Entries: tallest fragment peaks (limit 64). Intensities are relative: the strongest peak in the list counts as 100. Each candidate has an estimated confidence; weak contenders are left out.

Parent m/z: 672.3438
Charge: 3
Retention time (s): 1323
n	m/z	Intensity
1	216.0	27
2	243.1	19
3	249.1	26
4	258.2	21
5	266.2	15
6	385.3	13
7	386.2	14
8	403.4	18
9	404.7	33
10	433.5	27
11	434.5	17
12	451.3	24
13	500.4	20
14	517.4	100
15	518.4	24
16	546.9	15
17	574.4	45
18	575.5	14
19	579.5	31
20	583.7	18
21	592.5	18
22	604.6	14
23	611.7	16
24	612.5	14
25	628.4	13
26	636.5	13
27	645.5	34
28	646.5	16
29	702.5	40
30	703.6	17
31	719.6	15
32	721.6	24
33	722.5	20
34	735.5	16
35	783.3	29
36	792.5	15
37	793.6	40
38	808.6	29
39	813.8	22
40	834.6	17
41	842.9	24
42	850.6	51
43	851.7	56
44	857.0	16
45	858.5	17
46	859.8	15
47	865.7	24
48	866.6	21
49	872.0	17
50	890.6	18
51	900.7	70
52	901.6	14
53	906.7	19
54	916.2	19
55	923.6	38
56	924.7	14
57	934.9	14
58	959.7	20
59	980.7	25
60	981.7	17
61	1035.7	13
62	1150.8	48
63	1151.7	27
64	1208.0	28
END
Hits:
1. ALEHK[Carbamidomethyl]VDLEDYKNQQK (less likely)
2. ALEHKVDLEDYK[Carbamidomethyl]NQQK (less likely)
3. ALEHKVDLE[Carbamidomethyl]DYKNQQK (less likely)
4. ALEHKVDLED[Carbamidomethyl]YKNQQK (less likely)
Observed mass: 2014.010 Da
Identified fragments under the best match:
- y(3), 403.4
- b(4), 451.3
- y(4)-NH3 or b(12)^3, 500.4
- y(4), 517.4
- y(4) M+1, 518.4
- b(9)^2, 546.9
- y(9)^2, 583.7
- b(10)^2, 604.6
- y(5)-NH3, 628.4
- b(5), 636.5
- y(5), 645.5
- y(5) M+1, 646.5
- b(6), 735.5
- y(12)^2, 783.3
- y(6), 808.6
- b(7), 850.6
- y(13)^2, 851.7
- y(14)^2, 916.2
- y(7), 923.6
- y(7) M+1, 924.7

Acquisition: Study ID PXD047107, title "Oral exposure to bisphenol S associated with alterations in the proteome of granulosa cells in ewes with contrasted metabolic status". Derived from Ovis aries. Experimental condition: strain: Ile-de-France; material: granulosa cells from preovulatory follicles; fraction: gel band 3. The protease used was trypsin. The experiment used LTQ Orbitrap Velos as its mass spectrometer. Fragment masses are of low resolution, good to about 0.5 m/z.